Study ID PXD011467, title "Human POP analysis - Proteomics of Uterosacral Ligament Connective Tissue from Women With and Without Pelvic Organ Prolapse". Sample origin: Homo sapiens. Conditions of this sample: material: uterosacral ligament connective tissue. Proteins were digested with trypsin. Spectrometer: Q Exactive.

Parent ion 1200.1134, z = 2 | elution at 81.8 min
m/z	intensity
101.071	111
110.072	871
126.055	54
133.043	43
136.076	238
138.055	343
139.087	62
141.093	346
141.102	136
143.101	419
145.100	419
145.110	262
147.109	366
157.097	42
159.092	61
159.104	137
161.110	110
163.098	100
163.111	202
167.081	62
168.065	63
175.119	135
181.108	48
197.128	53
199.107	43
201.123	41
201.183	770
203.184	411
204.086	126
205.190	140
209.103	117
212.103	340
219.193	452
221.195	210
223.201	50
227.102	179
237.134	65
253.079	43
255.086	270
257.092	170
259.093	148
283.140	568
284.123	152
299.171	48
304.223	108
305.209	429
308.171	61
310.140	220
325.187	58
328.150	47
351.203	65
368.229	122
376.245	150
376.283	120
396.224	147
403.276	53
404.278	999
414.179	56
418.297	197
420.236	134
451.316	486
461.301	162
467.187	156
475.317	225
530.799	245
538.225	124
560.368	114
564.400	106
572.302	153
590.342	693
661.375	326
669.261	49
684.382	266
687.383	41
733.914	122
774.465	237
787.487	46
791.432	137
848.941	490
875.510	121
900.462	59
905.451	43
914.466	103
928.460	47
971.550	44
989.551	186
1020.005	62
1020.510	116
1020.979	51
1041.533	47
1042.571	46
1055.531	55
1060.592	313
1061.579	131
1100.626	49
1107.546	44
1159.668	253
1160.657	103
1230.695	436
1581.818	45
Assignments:
mz,ion
572.302,y6
905.451,y18++
404.278,b1
475.317,b2
590.342,b3
661.375,b4
774.465,b5
875.510,b6
989.551,b7
1060.592,b8
1159.668,b9
1230.695,b10
684.382,b11++
733.914,b12++
791.432,b13++
848.941,b14++
914.466,b15++
1020.005,b17++
1055.531,b18++
971.550,b7-H2O
1042.571,b8-H2O
376.283,a1
283.140,int PNA
299.171,int NAL
308.171,int VAH
396.224,int PNAL
414.179,int MPNA
467.187,int HVDD
110.072,Imm-H
305.209,intact tag
1020.510,b17++ isotope
Candidate sequences: {"[+304.2054]-VADALTNAVAHVDDMPNALSA": "near certain"}
Modified residues: an iTRAQ 8-plex tag on the N-terminus; Calculated monoisotopic mass: 2398.2105 Da; Explained intensity: 43%; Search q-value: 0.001; Source protein: Hemoglobin subunit alpha (HBA1, P69905); Protein positions: 63-83; Taxon: Homo sapiens; Peptide ends: one end was not made by the enzyme; Order taken from the database: P16-N17, L19-A21